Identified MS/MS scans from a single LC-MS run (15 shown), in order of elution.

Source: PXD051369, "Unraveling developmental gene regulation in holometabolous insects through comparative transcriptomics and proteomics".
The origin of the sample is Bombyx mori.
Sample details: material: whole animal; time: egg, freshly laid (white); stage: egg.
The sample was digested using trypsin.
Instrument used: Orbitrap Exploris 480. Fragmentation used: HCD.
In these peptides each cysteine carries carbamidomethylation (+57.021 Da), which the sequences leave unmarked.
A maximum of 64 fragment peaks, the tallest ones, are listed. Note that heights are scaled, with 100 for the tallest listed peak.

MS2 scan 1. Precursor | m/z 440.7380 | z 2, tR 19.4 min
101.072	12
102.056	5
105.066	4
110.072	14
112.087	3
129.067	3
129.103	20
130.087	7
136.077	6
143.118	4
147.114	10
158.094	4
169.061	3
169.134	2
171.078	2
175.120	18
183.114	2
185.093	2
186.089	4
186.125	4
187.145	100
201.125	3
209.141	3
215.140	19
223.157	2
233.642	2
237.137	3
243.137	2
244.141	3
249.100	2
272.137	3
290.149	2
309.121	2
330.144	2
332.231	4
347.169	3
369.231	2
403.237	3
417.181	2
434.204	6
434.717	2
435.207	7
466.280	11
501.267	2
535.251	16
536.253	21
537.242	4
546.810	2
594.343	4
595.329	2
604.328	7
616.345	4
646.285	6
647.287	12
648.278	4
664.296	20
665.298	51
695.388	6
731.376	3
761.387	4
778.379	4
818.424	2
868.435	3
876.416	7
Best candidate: GQTGAPPPR
Match confidence: 90%
Chemical formula: C37H61N13O12
Calculated mass: 879.4563 Da
Matched intensity: 14%
Bonds covered: 5 of 8
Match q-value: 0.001
Stretches of unproven order: G1-Q2, G4-A5
Fragment annotation:
ion	m/z
imm(Q)	101.07
imm(R-17)	112.09
a2	158.09
b2-17	169.06
y1	175.12
b2	186.09
y4^2	233.64
y3	369.23
y4	466.28
y6	594.34
y7	695.39

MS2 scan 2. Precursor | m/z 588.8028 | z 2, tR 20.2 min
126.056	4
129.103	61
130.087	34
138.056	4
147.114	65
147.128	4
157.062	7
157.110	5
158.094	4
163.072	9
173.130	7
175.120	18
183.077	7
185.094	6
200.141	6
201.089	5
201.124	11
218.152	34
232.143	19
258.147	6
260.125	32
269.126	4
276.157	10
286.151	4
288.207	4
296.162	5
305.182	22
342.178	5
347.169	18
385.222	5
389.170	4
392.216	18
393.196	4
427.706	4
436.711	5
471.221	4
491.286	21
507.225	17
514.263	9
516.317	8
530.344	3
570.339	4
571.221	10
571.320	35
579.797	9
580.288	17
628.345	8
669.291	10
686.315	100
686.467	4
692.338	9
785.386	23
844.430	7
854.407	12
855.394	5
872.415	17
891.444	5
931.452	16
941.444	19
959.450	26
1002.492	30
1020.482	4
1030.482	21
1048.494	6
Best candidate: REVEGDVSSAK
Match confidence: 90%
Chemical formula: C47H81N15O20
Calculated mass: 1175.5782 Da
Matched intensity: 70%
Bonds covered: 9 of 10
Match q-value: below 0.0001
Species: Bombyx mori
Stretches of unproven order: G5-D6
Fragment annotation:
ion	m/z
y1-18	129.10
y1-17	130.09
y1	147.11
y2-18	200.14
y2-17	201.12
y2	218.15
b2-17	269.13
b2	286.15
y3	305.18
b3	385.22
internal DVSS	389.17
y4	392.22
b7^2	393.20
b8-18^2	427.71
b8^2	436.71
b9-18^2	471.22
y5	491.29
b10-17^2	507.23
b4	514.26
p-18^2	579.80
p-17^2	580.29
b6-17	669.29
b6	686.32
b7	785.39
b8-18	854.41
b8-17	855.39
b8	872.42
y9	891.44
a9	931.45
b9-18	941.44
b9	959.45
y10-18	1002.49
y10	1020.48
b10	1030.48

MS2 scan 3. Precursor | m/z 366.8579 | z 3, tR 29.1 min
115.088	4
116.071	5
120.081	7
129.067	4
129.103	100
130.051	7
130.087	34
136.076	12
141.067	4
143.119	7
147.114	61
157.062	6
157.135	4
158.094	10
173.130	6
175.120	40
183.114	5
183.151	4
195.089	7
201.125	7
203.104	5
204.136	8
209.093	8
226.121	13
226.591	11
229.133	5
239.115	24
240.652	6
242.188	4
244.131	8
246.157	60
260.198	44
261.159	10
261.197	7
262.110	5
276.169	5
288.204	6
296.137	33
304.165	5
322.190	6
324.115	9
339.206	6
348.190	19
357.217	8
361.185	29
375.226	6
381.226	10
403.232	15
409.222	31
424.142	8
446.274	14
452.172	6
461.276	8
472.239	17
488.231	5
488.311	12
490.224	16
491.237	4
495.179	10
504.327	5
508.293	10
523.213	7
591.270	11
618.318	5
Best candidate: THGLVTEDAR
Match confidence: 99%
Chemical formula: C45H75N15O17
Calculated mass: 1097.5465 Da
Matched intensity: 31%
Bonds covered: 8 of 9
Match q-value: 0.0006
Species: Bombyx mori
Stretches of unproven order: T1-H2
Fragment annotation:
ion	m/z
y1-17	158.09
y1	175.12
y2-17	229.13
b2	239.12
y2	246.16
b3	296.14
y3	361.19
a4	381.23
b4	409.22
y4	490.22
b5	508.29

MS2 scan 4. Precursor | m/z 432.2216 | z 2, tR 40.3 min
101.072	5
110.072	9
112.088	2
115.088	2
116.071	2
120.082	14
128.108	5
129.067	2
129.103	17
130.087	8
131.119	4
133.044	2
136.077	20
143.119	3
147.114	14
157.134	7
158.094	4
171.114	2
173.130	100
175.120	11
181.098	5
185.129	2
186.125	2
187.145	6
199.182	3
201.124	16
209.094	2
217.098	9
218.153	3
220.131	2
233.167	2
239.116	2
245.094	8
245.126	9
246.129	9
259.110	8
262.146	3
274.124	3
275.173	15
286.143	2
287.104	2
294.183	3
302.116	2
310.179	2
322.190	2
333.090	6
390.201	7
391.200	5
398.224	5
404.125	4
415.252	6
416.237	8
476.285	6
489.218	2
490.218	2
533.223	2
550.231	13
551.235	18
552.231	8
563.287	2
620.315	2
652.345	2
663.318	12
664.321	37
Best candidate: SLLCDGAK
Match confidence: 99%
Chemical formula: C35H62N10O13S
Calculated mass: 862.4219 Da
Matched intensity: 43%
Bonds covered: 6 of 7
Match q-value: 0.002
Stretches of unproven order: S1-L2
Fragment annotation:
ion	m/z
y1-18	129.10
y1-17	130.09
imm(C(cam))	133.04
y1	147.11
a2	173.13
b2	201.12
y2	218.15
y3	275.17
internal CDG	333.09
y4	390.20
internal CDGA	404.13
y5	550.23
y6	663.32

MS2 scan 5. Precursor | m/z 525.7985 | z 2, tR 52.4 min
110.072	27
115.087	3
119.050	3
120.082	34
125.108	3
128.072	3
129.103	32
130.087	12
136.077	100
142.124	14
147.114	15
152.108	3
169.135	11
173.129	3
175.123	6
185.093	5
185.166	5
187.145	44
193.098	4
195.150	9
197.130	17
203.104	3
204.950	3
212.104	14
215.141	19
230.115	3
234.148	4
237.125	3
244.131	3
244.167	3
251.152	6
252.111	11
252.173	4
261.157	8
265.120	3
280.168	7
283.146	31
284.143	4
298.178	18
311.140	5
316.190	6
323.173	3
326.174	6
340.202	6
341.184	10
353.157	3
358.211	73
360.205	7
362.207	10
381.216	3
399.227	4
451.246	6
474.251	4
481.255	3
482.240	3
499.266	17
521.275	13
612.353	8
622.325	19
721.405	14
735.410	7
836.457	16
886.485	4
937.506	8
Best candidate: ITTITYPNK
Match confidence: 99%
Chemical formula: C48H79N11O15
Calculated mass: 1049.5757 Da
Matched intensity: 60%
Bonds covered: 8 of 8
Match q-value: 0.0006
Species: Bombyx mori
Stretches of unproven order: none
Fragment annotation:
ion	m/z
y1-18	129.10
y1-17	130.09
imm(Y)	136.08
y1	147.11
internal TT-18	185.09
a2	187.15
b2-18	197.13
internal TT	203.10
internal PN	212.10
b2	215.14
internal TY-28	237.13
y2-17	244.13
y2	261.16
internal TY	265.12
b3-18	298.18
b3	316.19
y3-18	340.20
y3-17	341.18
y3	358.21
y4	521.28
y5	622.33
y6	735.41
y7	836.46
y8	937.51

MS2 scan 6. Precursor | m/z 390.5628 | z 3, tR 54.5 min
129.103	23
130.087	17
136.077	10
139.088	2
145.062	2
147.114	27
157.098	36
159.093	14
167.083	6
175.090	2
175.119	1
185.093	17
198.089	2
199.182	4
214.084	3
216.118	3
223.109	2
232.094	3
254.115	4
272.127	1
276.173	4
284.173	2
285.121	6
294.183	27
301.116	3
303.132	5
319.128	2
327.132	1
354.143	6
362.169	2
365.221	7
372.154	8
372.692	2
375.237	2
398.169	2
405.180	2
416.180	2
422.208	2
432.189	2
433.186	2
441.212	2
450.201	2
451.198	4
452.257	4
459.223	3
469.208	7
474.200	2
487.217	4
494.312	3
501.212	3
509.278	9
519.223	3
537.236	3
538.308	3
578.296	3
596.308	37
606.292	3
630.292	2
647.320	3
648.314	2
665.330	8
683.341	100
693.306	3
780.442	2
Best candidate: LIYSGAAPLHK
Match confidence: 90%
Chemical formula: C55H88N14O14
Calculated mass: 1168.6604 Da
Matched intensity: 18%
Bonds covered: 4 of 10
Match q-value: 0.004
Species: Bombyx mori
Stretches of unproven order: L1-Y3, S4-A7, P8-L9
Fragment annotation:
ion	m/z
y1-18	129.10
y1-17	130.09
imm(Y)	136.08
y1	147.11
a2	199.18
y2	284.17
y4	494.31
y8	780.44

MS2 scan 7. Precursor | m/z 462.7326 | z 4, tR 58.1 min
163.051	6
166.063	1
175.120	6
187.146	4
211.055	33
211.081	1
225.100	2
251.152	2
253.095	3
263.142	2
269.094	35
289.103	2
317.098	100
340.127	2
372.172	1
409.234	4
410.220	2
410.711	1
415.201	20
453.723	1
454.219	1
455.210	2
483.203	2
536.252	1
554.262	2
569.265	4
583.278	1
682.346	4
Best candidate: TIHDSLQFSHLCPHR
Match confidence: 90%
Chemical formula: C80H122N26O23S
Calculated mass: 1846.8897 Da
Matched intensity: 11%
Bonds covered: 6 of 14
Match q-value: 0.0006
Species: Bombyx mori
Stretches of unproven order: T1-S5, L6-F8, S9-H10, P13-H14
Fragment annotation:
ion	m/z
y1	175.12
a2	187.15
y3	409.23
y7^2	453.72
b5-18	536.25
b5	554.26
y4	569.27
y5	682.35

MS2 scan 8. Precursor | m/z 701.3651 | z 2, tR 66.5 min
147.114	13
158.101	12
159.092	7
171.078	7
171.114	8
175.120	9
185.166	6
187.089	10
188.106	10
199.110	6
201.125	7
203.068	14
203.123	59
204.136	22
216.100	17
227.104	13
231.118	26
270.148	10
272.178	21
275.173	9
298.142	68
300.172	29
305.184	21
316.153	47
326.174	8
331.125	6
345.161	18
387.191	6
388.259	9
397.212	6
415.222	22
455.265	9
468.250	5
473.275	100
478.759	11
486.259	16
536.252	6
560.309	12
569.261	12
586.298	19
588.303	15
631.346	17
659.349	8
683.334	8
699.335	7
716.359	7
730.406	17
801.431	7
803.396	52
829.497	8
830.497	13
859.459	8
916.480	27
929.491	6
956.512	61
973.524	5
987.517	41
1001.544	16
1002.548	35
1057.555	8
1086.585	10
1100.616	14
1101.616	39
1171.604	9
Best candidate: MVNTPEVAGDIAGK
Match confidence: 90%
Chemical formula: C59H100N16O21S
Calculated mass: 1400.6970 Da
Matched intensity: 28%
Bonds covered: 10 of 13
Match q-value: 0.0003
Stretches of unproven order: M1-V2, E6-V7, G9-D10
Fragment annotation:
ion	m/z
y1	147.11
a2	203.12
y2	204.14
b2	231.12
y3	275.17
internal PEV	326.17
b3	345.16
y4	388.26
internal PEVA	397.21
y10^2	478.76
y5-17	486.26
y6	560.31
internal PEVAGD	569.26
y7	631.35
y9	859.46
y10	956.51
y11	1057.56
y12	1171.60

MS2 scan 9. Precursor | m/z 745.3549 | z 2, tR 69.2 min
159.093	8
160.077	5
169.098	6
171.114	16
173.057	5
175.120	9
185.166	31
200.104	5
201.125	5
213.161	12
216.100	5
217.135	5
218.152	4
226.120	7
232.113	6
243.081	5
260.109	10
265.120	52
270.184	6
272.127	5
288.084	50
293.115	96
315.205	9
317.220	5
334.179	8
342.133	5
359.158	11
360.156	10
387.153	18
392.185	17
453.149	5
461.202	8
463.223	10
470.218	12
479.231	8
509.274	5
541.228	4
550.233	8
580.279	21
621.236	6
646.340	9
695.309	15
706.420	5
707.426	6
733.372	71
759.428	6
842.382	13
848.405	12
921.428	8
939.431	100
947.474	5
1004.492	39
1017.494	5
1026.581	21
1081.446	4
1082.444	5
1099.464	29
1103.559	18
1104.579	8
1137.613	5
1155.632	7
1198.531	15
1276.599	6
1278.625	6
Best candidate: DGDVVGVDPQTMTR
Match confidence: 99%
Chemical formula: C60H100N18O24S
Calculated mass: 1488.6879 Da
Matched intensity: 26%
Bonds covered: 8 of 13
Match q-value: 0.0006
Stretches of unproven order: D1-G2, P9-T13
Fragment annotation:
ion	m/z
b2	173.06
y1	175.12
internal GDV	272.13
b3	288.08
a4	359.16
b4	387.15
y6	733.37
y7	848.41
y8	947.47
y9	1004.49
y10	1103.56
Likely co-fragmented peptide: YEVCPFDTCTAK, charge 2, m/z 745.82; its peaks: y2 218.15, b2 293.12, b3 392.19, y4 479.23, y5 580.28, y6 695.31, y7 842.38, y8 939.43, y9 1099.46, y10 1198.53

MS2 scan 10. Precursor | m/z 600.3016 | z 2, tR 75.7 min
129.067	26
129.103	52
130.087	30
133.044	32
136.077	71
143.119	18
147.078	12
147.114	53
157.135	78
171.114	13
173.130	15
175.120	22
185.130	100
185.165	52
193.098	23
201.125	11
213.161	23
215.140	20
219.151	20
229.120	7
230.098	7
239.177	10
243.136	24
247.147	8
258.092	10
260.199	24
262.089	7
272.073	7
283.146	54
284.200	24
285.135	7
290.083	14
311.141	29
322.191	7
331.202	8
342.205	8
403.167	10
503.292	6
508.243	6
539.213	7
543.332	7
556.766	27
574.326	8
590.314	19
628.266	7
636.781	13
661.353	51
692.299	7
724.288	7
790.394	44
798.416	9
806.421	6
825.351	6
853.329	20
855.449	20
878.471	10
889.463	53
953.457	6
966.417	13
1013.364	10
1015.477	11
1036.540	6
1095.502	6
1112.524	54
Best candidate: YFVEAGAMGVR
Match confidence: 99%
Chemical formula: C54H82N14O15S
Calculated mass: 1198.5805 Da
Matched intensity: 25%
Bonds covered: 6 of 10
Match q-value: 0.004
Species: Bombyx mori
Stretches of unproven order: G6-V10
Fragment annotation:
ion	m/z
imm(Y)	136.08
y1	175.12
a2	283.15
b2	311.14
y6	590.31
y7	661.35
y8	790.39
y9	889.46
y10	1036.54

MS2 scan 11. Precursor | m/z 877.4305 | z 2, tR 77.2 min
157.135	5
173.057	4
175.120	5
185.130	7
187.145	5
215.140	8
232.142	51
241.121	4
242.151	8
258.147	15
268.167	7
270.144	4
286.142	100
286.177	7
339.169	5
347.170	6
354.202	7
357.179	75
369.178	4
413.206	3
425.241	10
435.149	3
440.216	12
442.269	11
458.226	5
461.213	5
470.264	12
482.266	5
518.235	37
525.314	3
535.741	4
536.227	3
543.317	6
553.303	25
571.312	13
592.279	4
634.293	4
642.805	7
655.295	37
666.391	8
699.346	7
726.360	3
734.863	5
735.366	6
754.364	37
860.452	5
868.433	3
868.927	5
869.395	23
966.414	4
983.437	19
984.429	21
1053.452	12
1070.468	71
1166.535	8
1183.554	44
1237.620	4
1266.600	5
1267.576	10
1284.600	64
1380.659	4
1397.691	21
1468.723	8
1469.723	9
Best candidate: DGLALTLSNDVHGNDGR
Match confidence: 99%
Chemical formula: C71H116N24O28
Calculated mass: 1752.8391 Da
Matched intensity: 89%
Bonds covered: 15 of 16
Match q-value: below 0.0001
Stretches of unproven order: D1-G2
Fragment annotation:
ion	m/z
internal LA-28	157.14
b2	173.06
y1	175.12
internal LA	185.13
internal LT-28	187.15
internal LT	215.14
y2	232.14
internal GLA	242.15
a3	258.15
internal ALT-18	268.17
b3	286.14
internal ALT	286.18
b4-18	339.17
y3	347.17
b4	357.18
a5	442.27
y4	461.21
b5	470.26
y5	518.24
y10^2	535.74
a6	543.32
b6-18	553.30
b6	571.31
y11^2	592.28
y12-17^2	634.29
y12^2	642.81
y6	655.30
b7-18	666.39
y13^2	699.35
y14^2	734.86
y14^2+i	735.37
y7	754.36
p-18^2	868.43
p-17^2	868.93
y8	869.40
y9-17	966.41
y9	983.44
y10	1070.47
y11-17	1166.54
y11	1183.55
y12-18	1266.60
y12-17	1267.58
y12	1284.60
y13-17	1380.66
y13	1397.69
y14	1468.72
y14+i	1469.72

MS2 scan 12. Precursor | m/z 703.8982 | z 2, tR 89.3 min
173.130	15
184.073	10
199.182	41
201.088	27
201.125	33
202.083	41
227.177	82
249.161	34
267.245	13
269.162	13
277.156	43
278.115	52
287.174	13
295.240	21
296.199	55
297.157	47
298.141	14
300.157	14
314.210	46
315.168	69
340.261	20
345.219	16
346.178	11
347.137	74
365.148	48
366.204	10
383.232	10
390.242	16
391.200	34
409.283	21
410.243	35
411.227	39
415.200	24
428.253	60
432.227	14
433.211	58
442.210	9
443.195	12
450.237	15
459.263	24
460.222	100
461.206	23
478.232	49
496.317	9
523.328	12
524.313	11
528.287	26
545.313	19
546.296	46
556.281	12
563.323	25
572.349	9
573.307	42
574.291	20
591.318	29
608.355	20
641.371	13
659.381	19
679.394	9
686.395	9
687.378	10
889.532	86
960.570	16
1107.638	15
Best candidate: EAVFAPIAPAAPPR
Match confidence: 90%
Chemical formula: C66H103N17O17
Calculated mass: 1405.7718 Da
Matched intensity: 10%
Bonds covered: 6 of 13
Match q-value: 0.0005
Species: Bombyx mori
Stretches of unproven order: E1-A2, P6-I7, P9-R14
Fragment annotation:
ion	m/z
b2	201.09
b3	300.16
y6	608.36
y7	679.39
y9	889.53
y10	960.57
y11	1107.64

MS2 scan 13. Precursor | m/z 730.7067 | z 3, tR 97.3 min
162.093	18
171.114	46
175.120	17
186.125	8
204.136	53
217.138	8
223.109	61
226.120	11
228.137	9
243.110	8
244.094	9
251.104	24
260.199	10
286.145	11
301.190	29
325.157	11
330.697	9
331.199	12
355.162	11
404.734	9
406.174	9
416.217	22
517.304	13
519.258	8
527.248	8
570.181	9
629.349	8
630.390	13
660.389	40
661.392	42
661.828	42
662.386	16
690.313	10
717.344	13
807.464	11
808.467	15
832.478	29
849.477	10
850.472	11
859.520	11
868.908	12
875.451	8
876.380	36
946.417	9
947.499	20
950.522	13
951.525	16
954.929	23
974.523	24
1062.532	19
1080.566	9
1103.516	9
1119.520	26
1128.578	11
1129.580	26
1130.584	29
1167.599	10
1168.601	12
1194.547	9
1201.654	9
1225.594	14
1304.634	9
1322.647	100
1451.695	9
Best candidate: APQETYADIGGLDTQIQEIK
Match confidence: 90%
Chemical formula: C95H152N24O35
Calculated mass: 2189.0852 Da
Matched intensity: 13%
Bonds covered: 10 of 19
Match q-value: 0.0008
Species: Bombyx mori
Stretches of unproven order: A1-Q3, E4-T5, A7-D8, D13-Q15, Q17-E18, I19-K20
Fragment annotation:
ion	m/z
y2	260.20
y4	517.30
b5	527.25
y5	630.39
b6	690.31
b8	876.38
y17^2	947.50
y8	974.52
b11	1103.52
y11	1201.65

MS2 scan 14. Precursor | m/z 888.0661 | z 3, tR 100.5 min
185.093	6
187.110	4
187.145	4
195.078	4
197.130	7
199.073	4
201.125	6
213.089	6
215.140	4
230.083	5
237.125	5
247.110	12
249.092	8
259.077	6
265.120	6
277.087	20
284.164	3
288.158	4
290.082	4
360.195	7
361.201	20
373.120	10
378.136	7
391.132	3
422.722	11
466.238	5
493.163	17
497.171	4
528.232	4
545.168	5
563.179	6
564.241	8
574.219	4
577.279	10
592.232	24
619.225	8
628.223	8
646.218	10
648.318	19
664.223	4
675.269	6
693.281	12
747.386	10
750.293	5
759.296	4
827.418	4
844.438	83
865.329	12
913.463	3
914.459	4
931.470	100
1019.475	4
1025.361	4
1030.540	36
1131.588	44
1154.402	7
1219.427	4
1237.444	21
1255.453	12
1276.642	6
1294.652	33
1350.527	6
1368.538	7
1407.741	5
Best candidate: M(+15.99)ETDVTGDCETLYTVSPVASEWR
Match confidence: 99%
Chemical formula: C112H172N28O43S2
Calculated mass: 2661.1574 Da
Matched intensity: 89%
Bonds covered: 18 of 22
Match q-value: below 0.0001
Stretches of unproven order: M1-E2, G7-D8, S20-E21, W22-R23
Fragment annotation:
ion	m/z
internal SP	185.09
internal VS	187.11
internal TL-28	187.15
internal PV	197.13
internal VT	201.13
b2-64	213.09
internal TL	215.14
internal YT-28	237.13
internal YT-18	247.11
a2	249.09
b2-18	259.08
internal YT	265.12
b2	277.09
internal VSP	284.16
internal TVS	288.16
internal CE	290.08
y2	361.20
internal CET-18	373.12
b3	378.14
internal CET	391.13
y7^2	422.72
y8^2	466.24
b4	493.16
b5-64	528.23
a5	564.24
b5-18	574.22
y4	577.28
b5	592.23
y5	648.32
b6-18	675.27
b6	693.28
y6	747.39
y7-17	827.42
y7	844.44
b8	865.33
y8-18	913.46
y8-18+i	914.46
y8	931.47
b9	1025.36
y9	1030.54
y10	1131.59
b10	1154.40
b11-18	1237.44
b11	1255.45
y11-18	1276.64
y11	1294.65
b12-18	1350.53
b12	1368.54
y12	1407.74

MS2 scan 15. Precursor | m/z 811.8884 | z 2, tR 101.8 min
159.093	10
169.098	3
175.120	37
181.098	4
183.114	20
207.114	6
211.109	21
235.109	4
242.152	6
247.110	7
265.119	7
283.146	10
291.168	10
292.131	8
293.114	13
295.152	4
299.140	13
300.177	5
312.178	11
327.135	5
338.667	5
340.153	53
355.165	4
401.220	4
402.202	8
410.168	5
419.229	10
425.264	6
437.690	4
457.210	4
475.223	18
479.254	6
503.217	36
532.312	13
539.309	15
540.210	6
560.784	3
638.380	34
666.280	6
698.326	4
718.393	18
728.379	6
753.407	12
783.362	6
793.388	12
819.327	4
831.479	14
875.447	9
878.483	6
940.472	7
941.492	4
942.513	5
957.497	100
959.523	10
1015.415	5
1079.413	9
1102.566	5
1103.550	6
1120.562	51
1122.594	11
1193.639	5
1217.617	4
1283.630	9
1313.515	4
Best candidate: (-17.03)-QVEYYFGDVNLHR
Match confidence: 99%
Chemical formula: C75H103N19O22
Calculated mass: 1621.7525 Da
Matched intensity: 64%
Bonds covered: 10 of 12
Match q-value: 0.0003
Species: Bombyx mori
Stretches of unproven order: Q1-V2, F6-G7
Fragment annotation:
ion	m/z
y1	175.12
a2	183.11
b2	211.11
internal EY-28	265.12
internal EY	293.11
y2-17	295.15
internal YY-28	299.14
y2	312.18
internal YY	327.14
b3	340.15
y3	425.26
a4	475.22
y8^2	479.25
b4	503.22
y4	539.31
y9^2	560.78
y5	638.38
b5	666.28
y11-17^2	698.33
y6	753.41
y8-17	940.47
y8	957.50
y9	1120.56
y10	1283.63